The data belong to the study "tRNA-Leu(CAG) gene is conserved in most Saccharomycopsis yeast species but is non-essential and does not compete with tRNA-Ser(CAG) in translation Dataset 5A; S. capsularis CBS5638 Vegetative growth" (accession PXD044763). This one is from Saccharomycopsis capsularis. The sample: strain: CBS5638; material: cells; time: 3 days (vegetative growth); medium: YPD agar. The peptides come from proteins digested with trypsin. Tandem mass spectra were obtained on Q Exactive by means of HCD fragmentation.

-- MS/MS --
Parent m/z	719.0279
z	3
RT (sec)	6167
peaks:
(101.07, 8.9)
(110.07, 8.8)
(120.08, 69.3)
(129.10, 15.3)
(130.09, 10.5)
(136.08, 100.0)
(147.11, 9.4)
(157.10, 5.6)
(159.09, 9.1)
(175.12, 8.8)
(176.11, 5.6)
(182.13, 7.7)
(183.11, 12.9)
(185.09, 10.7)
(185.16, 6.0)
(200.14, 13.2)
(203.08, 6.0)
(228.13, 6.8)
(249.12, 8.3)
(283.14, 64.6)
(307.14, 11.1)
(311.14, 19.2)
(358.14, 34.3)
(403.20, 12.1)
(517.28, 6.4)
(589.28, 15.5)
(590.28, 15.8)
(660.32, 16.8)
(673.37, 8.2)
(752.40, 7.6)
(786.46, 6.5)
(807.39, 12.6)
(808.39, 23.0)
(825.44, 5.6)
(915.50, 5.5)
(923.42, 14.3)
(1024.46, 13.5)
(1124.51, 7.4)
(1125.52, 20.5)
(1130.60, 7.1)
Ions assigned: y1 +K (147.11) | y2 +C[+57.0215] (307.14) | y4 +PI (517.28) | y5 +R (673.37) | y6 +I (786.46) | y7 +E (915.50) | y9 +SQ (1130.60) | y14 2+ (825.44) | b2 +QV (228.13) | y1-H2O (129.10) | y1-NH3 (130.09) | y3-NH3 (403.20) | b3-NH3 (358.14) | b5-CH4SO (589.28) | a1 (101.07) | a2 (200.14) | F immonium (120.08)
Best match: QVM[+15.9949]MFSATLSQEIRPIC[+57.0215]K - 0.85; QVMM[+15.9949]FSATLSQEIRPIC[+57.0215]K - 0.10
Monoisotopic mass: 2154.0636 Da | Explained intensity: 38% | Bonds covered: 9 of 17 | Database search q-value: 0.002 | Precursor neutral mass: 2154.062 Da | Stretches of unproven order: Q1-V2, M3-M4, F5-L9, S10-Q11, P15-I16